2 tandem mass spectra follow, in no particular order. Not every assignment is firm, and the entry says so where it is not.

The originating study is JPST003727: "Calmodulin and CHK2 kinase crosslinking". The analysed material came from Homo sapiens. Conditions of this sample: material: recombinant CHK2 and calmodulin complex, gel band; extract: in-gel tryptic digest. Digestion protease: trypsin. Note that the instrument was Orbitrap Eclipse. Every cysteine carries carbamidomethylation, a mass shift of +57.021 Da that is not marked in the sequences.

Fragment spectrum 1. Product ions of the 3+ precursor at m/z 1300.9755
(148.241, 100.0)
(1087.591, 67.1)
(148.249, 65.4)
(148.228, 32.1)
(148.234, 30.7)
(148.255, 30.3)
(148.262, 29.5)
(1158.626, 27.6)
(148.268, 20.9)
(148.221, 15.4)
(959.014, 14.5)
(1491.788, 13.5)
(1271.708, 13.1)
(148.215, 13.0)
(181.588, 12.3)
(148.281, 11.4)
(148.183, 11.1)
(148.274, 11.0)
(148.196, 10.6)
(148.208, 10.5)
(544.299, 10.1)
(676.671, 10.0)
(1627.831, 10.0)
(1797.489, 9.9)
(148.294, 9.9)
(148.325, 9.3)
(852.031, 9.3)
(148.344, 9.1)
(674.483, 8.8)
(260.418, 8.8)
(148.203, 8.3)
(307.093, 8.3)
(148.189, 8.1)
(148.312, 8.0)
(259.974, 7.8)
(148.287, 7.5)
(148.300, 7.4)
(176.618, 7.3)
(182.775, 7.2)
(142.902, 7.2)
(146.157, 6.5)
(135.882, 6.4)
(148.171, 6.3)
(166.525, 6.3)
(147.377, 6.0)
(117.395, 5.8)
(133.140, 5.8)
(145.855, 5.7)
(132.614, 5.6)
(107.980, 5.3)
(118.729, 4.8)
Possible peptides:
1. LADFGLSTFQGGSQSGTGSGEPGGTLGYLAPELFVNVNR	60%
2. something unlisted	40%
Identified fragments: 1087.591 is y9, 1158.626 is y10, 959.014 is y18(2+), 1491.788 is y13, 1271.708 is y11, 544.299 is y9(2+)

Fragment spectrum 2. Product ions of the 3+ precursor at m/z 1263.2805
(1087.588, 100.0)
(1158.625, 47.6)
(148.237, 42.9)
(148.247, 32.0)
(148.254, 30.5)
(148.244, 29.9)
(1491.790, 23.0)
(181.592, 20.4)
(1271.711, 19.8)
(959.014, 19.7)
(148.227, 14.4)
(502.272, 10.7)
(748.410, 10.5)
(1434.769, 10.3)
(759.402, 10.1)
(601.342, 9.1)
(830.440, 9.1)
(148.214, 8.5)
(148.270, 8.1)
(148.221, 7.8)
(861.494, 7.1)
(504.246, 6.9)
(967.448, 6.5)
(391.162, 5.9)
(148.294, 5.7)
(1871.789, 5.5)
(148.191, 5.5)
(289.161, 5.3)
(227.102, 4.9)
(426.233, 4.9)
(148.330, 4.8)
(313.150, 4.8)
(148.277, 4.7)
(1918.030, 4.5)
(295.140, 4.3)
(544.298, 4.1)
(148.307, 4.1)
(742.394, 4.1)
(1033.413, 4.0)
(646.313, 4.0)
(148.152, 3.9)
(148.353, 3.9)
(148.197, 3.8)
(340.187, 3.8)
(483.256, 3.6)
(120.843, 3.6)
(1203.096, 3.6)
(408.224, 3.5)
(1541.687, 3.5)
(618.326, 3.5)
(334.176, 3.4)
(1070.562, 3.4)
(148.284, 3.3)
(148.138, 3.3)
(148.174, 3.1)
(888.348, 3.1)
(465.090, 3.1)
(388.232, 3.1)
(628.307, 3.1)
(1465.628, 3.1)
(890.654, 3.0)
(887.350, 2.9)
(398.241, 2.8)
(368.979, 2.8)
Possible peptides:
1. ADFGLSTFQGGSQSGTGSGEPGGTLGYLAPELFVNVNR	90%
Identified fragments: 1087.588 is y9, 1158.625 is y10, 1491.790 is y13, 1271.711 is y11, 959.014 is y18(2+), 502.272 is y4, 748.410 is y6, 1434.769 is y12, 601.342 is y5, 861.494 is y7, 504.246 is b5, 967.448 is b9, 391.162 is b4, 1871.789 is b20, 289.161 is y2, 227.102 is int. EP, 426.233 is int. PGGTL, 313.150 is int. PGGT, 544.298 is y9(2+), 340.187 is int. PEL, 483.256 is int. PGGTLG, 1203.096 is y24(2+), 1541.687 is b16, 334.176 is int. LGY, 1070.562 is y9-17, 388.232 is y3